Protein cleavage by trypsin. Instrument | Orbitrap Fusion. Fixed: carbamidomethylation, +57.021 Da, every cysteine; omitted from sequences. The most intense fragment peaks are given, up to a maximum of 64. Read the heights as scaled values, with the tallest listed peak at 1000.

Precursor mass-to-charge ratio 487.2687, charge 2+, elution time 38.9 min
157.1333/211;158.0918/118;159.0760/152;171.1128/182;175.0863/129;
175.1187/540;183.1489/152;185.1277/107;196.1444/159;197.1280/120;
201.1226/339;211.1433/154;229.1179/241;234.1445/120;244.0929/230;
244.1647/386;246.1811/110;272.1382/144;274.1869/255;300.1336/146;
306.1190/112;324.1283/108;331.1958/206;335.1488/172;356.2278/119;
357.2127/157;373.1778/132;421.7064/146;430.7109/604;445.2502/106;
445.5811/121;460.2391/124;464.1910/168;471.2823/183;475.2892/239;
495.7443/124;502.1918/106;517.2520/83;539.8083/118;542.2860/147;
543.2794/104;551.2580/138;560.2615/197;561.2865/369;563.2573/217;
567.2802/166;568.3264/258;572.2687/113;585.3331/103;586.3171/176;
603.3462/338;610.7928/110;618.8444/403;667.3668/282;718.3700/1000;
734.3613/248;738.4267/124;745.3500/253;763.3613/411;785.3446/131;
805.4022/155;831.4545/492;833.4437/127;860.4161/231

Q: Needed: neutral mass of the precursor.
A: 972.523 Da, found by subtracting 1.00728 from the m/z and multiplying the difference by 2.

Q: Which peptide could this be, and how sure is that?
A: AALDQTQVK
Probability: 99%

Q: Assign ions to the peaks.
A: 246.18 is y2, 356.23 is y3-18, 357.21 is y3-17, 475.29 is y4, 585.33 is y5-18, 586.32 is y5-17, 603.35 is y5, 718.37 is y6, 831.45 is y7